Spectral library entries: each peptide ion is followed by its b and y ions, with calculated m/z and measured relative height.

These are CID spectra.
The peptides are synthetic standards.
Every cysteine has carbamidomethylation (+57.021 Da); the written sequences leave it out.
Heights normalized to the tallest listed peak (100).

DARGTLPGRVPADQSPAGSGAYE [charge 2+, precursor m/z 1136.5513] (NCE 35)
343.172	1	b(3)
382.161	1	y(3)
400.194	1	b(4)
439.182	1	y(4)
501.242	1	b(5)
526.214	1	y(5)
560.815	1	b(11) 2+
583.236	2	y(6)
596.333	6	b(12) 2+
614.326	2	b(6)
653.847	11	b(13) 2+
654.273	11	y(7)
711.378	1	b(7)
717.876	1	b(14) 2+
751.326	15	y(8)
761.392	1	b(15) 2+
768.400	1	b(8)
781.366	1	y(16) 2+
809.918	1	b(16) 2+
829.892	1	y(17) 2+
838.358	2	y(9)
845.437	1	b(17) 2+
873.948	2	b(18) 2+
886.434	1	y(18) 2+
917.464	1	b(19) 2+
924.501	1	b(9)
936.958	1	y(19) 2+
945.974	1	b(20) 2+
965.469	1	y(20) 2+
966.416	18	y(10)
981.493	2	b(21) 2+
1023.569	1	b(10)
1043.519	3	y(21) 2+
1063.025	6	b(22) 2+
1079.038	100	y(22) 2+
1120.622	1	b(11)
1152.480	1	y(12)
1191.659	9	b(12)
1249.533	4	y(13)
1306.686	36	b(13)
1348.602	2	y(14)
1434.745	1	b(14)
1504.703	3	y(15)
1521.777	1	b(15)
1561.724	1	y(16)
1618.830	1	b(16)
1658.777	4	y(17)
1771.861	1	y(18)
1833.920	1	b(19)
1872.909	1	y(19)
1929.930	2	y(20)

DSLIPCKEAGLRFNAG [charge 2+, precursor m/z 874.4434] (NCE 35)
261.119	1	y(3)
316.150	7	b(3)
403.219	1	y(8) 2+
408.188	1	y(4)
429.234	4	b(4)
472.231	1	b(8) 2+
526.287	1	b(5)
531.788	2	y(10) 2+
536.261	1	b(10) 2+
564.289	7	y(5)
611.803	2	y(11) 2+
660.330	100	y(12) 2+
670.853	3	b(12) 2+
677.373	2	y(6)
686.318	4	b(6)
716.872	14	y(13) 2+
734.394	9	y(7)
744.387	2	b(13) 2+
773.414	3	y(14) 2+
801.409	5	b(14) 2+
805.432	14	y(8)
814.413	2	b(7)
816.930	36	y(15) 2+
836.927	8	b(15) 2+
934.474	14	y(9)
943.455	3	b(8)
1014.492	2	b(9)
1062.569	8	y(10)
1071.514	1	b(10)
1184.598	1	b(11)
1222.600	3	y(11)
1319.652	93	y(12)
1340.699	1	b(12)
1432.737	2	y(13)
1487.767	1	b(13)
1545.821	1	y(14)
1601.810	1	b(14)
1632.853	1	y(15)

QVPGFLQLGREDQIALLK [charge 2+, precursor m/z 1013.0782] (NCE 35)
373.281	4	y(3)
382.208	1	b(4)
444.318	9	y(4)
529.277	1	b(5)
543.319	6	y(9) 2+
557.402	3	y(5)
613.338	2	b(11) 2+
628.372	1	y(11) 2+
642.361	2	b(6)
685.461	19	y(6)
692.401	2	y(12) 2+
734.881	4	b(13) 2+
748.943	1	y(13) 2+
770.420	22	b(7)
791.423	7	b(14) 2+
800.488	4	y(7)
822.478	2	y(14) 2+
826.941	18	b(15) 2+
883.483	21	b(16) 2+
883.504	21	b(8)
899.515	100	y(16) 2+
929.530	3	y(8)
940.025	9	b(17) 2+
940.525	12	b(9)
949.049	11	y(17) 2+
1085.631	1	y(9)
1096.626	2	b(10)
1142.653	8	y(10)
1225.669	3	b(11)
1255.737	5	y(11)
1340.696	17	b(12)
1383.795	4	y(12)
1468.754	2	b(13)
1496.880	2	y(13)
1581.838	4	b(14)
1643.948	1	y(14)
1652.875	10	b(15)
1700.969	1	y(15)
1765.960	5	b(16)
1798.022	7	y(16)
1879.044	2	b(17)
1897.091	1	y(17)

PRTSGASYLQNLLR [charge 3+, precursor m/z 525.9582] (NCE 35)
175.119	12	y(1)
178.108	1	b(3) 2+
201.147	1	y(3) 2+
250.135	1	b(5) 2+
254.161	2	b(2)
258.169	1	y(4) 2+
285.653	2	b(6) 2+
288.203	28	y(2)
322.198	11	y(5) 2+
329.169	4	b(7) 2+
355.209	1	b(3)
378.740	27	y(6) 2+
401.287	34	y(3)
410.701	38	b(8) 2+
442.241	2	b(4)
460.272	10	y(7) 2+
467.243	53	b(9) 2+
499.262	2	b(5)
503.788	8	y(8) 2+
515.330	61	y(4)
531.272	3	b(10) 2+
539.306	1	y(9) 2+
570.299	11	b(6)
588.294	13	b(11) 2+
611.333	1	y(11) 2+
643.389	100	y(5)
644.836	57	b(12) 2+
657.331	16	b(7)
661.857	1	y(12) 2+
701.378	55	b(13) 2+
756.473	28	y(6)
820.395	37	b(8)
919.536	2	y(7)
933.479	9	b(9)
1006.568	1	y(8)
1061.537	1	b(10)
1175.580	1	b(11)
1288.664	1	b(12)

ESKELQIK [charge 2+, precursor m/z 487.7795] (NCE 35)
147.113	18	y(1)
217.082	4	b(2)
251.173	5	y(4) 2+
260.197	100	y(2)
294.155	3	b(5) 2+
345.177	8	b(3)
358.185	6	b(6) 2+
379.742	23	y(6) 2+
388.255	13	y(3)
414.727	7	b(7) 2+
423.258	89	y(7) 2+
474.219	8	b(4)
501.340	25	y(4)
587.304	4	b(5)
630.382	36	y(5)
715.362	9	b(6)
758.477	7	y(6)
828.446	22	b(7)
845.509	4	y(7)

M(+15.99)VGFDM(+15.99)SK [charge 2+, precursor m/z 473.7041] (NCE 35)
147.113	1	y(1)
234.145	2	y(2)
247.111	22	b(2)
304.133	5	b(3)
322.141	1	y(5) 2+
350.652	1	y(6) 2+
381.180	7	y(3)
400.186	1	y(7) 2+
451.201	4	b(4)
496.207	12	y(4)
566.228	3	b(5)
643.276	10	y(5)
700.297	100	y(6)
713.263	1	b(6)
799.365	5	y(7)
800.295	3	b(7)

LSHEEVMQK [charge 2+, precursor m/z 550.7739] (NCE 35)
201.123	1	b(2)
253.144	1	y(4) 2+
275.171	1	y(2)
298.637	1	b(5) 2+
317.665	1	y(5) 2+
338.182	3	b(3)
348.172	1	b(6) 2+
382.186	1	y(6) 2+
406.212	5	y(3)
413.692	1	b(7) 2+
450.716	100	y(7) 2+
467.225	4	b(4)
477.721	1	b(8) 2+
494.232	25	y(8) 2+
505.280	5	y(4)
596.267	3	b(5)
634.323	8	y(5)
695.336	6	b(6)
763.365	17	y(6)
826.376	5	b(7)
900.424	5	y(7)
954.435	5	b(8)
987.456	1	y(8)

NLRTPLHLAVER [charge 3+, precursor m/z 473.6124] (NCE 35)
175.119	14	y(1)
202.119	1	y(3) 2+
228.134	1	b(2)
243.145	1	b(4) 2+
291.672	4	b(5) 2+
294.179	1	y(5) 2+
304.162	4	y(2)
348.214	1	b(6) 2+
362.709	34	y(6) 2+
384.235	2	b(3)
403.230	93	y(3)
416.743	97	b(7) 2+
419.251	1	y(7) 2+
467.777	4	y(8) 2+
474.267	1	y(4)
485.283	3	b(4)
508.804	14	b(9) 2+
518.301	3	y(9) 2+
558.338	4	b(10) 2+
582.336	1	b(5)
587.351	100	y(5)
596.352	6	y(10) 2+
622.859	6	b(11) 2+
652.893	3	y(11) 2+
695.420	70	b(6)
724.410	9	y(6)
832.479	5	b(7)
837.494	1	y(7)
934.547	1	y(8)
945.563	1	b(8)

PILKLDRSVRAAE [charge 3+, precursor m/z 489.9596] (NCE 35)
148.060	1	y(1)
211.144	7	b(2)
219.098	1	y(2)
283.207	1	b(5) 2+
290.135	1	y(3)
316.672	1	y(6) 2+
324.228	2	b(3)
394.722	14	y(7) 2+
418.771	2	b(7) 2+
446.236	1	y(4)
452.236	3	y(8) 2+
452.323	3	b(4)
462.287	1	b(8) 2+
508.778	12	y(9) 2+
511.821	1	b(9) 2+
545.304	1	y(5)
572.825	19	y(10) 2+
589.872	1	b(10) 2+
625.391	1	b(11) 2+
629.367	100	y(11) 2+
632.336	2	y(6)
660.909	4	b(12) 2+
680.434	2	b(6)
685.909	34	y(12) 2+
788.437	1	y(7)
903.464	1	y(8)
1022.636	1	b(9)

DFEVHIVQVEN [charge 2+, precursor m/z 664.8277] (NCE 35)
262.103	18	y(2)
263.103	4	b(2)
314.640	1	b(5) 2+
361.172	16	y(3)
371.182	1	b(6) 2+
392.145	3	b(3)
420.716	1	b(7) 2+
469.259	1	y(8) 2+
489.230	27	y(4)
491.214	3	b(4)
588.299	6	y(5)
598.801	73	b(10) 2+
607.314	6	y(10) 2+
628.273	5	b(5)
701.383	3	y(6)
741.357	10	b(6)
838.442	7	y(7)
840.425	59	b(7)
937.510	4	y(8)
968.484	68	b(8)
1066.553	6	y(9)
1067.552	100	b(9)
1196.595	47	b(10)
1213.621	1	y(10)

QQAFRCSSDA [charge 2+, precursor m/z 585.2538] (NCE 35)
205.082	29	y(2)
257.124	9	b(2)
292.114	19	y(3)
316.169	1	b(5) 2+
328.162	5	b(3)
379.146	9	y(4)
421.677	1	y(7) 2+
439.701	3	b(7) 2+
457.195	30	y(8) 2+
475.230	7	b(4)
483.217	15	b(8) 2+
521.225	8	y(9) 2+
539.177	31	y(5)
540.730	56	b(9) 2+
631.331	5	b(5)
695.278	100	y(6)
791.362	2	b(6)
842.346	46	y(7)
878.394	6	b(7)
913.383	54	y(8)
965.426	5	b(8)
1041.442	1	y(9)

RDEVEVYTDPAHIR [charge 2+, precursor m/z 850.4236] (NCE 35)
272.135	1	b(2)
288.203	1	y(2)
401.178	1	b(3)
405.217	1	y(7) 2+
425.262	1	y(3)
446.214	1	b(7) 2+
496.299	1	y(4)
500.246	1	b(4)
554.251	1	b(9) 2+
593.352	100	y(5)
629.289	3	b(5)
638.296	1	b(11) 2+
650.338	1	y(11) 2+
708.379	1	y(6)
728.357	1	b(6)
763.368	1	b(13) 2+
772.373	1	y(13) 2+
891.421	1	b(7)
972.490	1	y(8)
992.468	1	b(8)
1071.558	3	y(9)
1107.495	100	b(9)
1200.601	1	y(10)
1204.548	1	b(10)
1275.585	1	b(11)
1299.669	1	y(11)
1412.644	1	b(12)
1428.712	1	y(12)
1525.728	2	b(13)
1543.739	1	y(13)